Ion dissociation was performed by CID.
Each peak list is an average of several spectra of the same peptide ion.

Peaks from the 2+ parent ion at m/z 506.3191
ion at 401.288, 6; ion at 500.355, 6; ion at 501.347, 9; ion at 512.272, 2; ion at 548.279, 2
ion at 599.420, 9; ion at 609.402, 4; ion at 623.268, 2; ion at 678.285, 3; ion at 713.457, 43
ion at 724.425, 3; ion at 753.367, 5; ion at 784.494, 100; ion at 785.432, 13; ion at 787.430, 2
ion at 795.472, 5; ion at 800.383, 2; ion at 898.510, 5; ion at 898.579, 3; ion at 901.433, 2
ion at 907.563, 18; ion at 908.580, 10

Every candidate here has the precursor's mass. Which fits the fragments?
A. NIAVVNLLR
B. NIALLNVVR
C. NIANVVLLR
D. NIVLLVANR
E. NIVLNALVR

Answer: C
Series b and y, matched ions: 4 for A, 2 for B, 7 for C, 1 for D and 1 for E.

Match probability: 99%
Peak annotations: 784.494 -> y7, 713.457 -> y6, 599.420 -> y5, 401.288 -> y3, 500.355 -> y4, 724.425 -> b7, 512.272 -> b5